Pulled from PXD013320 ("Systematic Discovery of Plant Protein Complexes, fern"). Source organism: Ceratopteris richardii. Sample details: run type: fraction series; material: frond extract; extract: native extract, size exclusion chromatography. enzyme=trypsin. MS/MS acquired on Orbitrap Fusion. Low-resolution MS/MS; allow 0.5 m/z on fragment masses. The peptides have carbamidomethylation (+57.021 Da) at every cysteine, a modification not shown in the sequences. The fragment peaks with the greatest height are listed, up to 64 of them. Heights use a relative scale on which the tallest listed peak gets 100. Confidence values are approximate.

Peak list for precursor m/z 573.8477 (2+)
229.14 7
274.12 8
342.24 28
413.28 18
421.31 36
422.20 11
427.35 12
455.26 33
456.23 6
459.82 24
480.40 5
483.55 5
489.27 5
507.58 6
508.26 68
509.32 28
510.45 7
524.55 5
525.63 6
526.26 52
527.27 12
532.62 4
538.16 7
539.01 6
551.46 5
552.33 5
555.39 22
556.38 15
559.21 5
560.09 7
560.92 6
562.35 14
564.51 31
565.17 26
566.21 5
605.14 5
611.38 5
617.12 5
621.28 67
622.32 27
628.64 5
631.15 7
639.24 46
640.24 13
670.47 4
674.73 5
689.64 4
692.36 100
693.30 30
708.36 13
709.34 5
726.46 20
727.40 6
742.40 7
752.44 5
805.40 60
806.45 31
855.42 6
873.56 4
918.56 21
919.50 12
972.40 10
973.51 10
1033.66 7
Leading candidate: IDIIALSFVR (favoured) or IDLIALSFVR (outside chance)
I/L variants: identical fragment masses.
Interpreted peaks under the best match: 692.36 -> y6; 508.26 -> y4; 621.28 -> y5; 805.40 -> y7; 526.26 -> b5; 639.24 -> b6; 421.31 -> y3; 455.26 -> b4; 806.45 -> y7 isotope; 564.51 -> parent-H2O^2; 693.30 -> y6 isotope; 342.24 -> b3; 509.32 -> y4 isotope; 622.32 -> y5 isotope; 459.82 -> y8^2; 918.56 -> y8; 726.46 -> b7; 640.24 -> b6 isotope; 708.36 -> b7-H2O; 427.35 -> a4; 919.50 -> y8 isotope; 527.27 -> b5 isotope; 422.20 -> y3 isotope; 972.40 -> b9; 274.12 -> y2; 229.14 -> b2; 1033.66 -> y9; 855.42 -> b8-H2O; 456.23 -> b4 isotope; 727.40 -> b7 isotope; 611.38 -> a6; 709.34 -> b7-H2O isotope; 873.56 -> b8